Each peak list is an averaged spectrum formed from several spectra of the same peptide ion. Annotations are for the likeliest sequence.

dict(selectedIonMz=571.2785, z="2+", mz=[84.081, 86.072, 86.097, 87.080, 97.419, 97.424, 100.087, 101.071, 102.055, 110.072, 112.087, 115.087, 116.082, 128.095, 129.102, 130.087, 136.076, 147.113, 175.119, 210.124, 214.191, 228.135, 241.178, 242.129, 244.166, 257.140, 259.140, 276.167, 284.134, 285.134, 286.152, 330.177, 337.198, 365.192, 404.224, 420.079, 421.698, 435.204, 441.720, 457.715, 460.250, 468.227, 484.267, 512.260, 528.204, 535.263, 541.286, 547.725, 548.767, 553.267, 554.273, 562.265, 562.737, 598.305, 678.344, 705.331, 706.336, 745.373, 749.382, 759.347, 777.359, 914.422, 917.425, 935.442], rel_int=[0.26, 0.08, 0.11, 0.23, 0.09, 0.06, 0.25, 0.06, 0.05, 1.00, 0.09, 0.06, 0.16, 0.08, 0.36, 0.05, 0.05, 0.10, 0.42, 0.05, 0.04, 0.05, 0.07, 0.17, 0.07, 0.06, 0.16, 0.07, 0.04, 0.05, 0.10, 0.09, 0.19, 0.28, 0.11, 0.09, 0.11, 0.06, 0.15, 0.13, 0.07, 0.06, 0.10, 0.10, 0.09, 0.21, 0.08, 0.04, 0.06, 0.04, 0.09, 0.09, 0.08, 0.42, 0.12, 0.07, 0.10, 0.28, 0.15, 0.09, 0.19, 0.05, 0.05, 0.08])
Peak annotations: 175.119 -> y1+, 276.167 -> y2+, 404.224 -> y3+, 541.286 -> y4+, 598.305 -> y5+, 777.359 -> y6+, 914.422 -> y7+, 457.715 -> y7++, 228.135 -> b3+, 365.192 -> b4+, 259.140 -> y2-NH3+, 759.347 -> y6-H2O+, 210.124 -> b3-H2O+, 101.071 -> a2+, 337.198 -> a4+, 110.072 -> Imm-H, 112.087 -> Imm-R-NH3
ID: AGVHF(diox)GHQTR (very strong)
Modifications: dioxidation on F5
Molecular formula: C48H72N18O15
Monoisotopic mass: 1140.5425 Da
Intensity explained: 41%
Protein match: Small ribosomal subunit protein uS2 (rpsB, P0A7V0)
Position in protein: 12-21
Organism: Escherichia coli
Order not shown by the fragments: A1-V3

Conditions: The biological source of the sample is Escherichia coli. For these spectra the fragmentation method was HCD.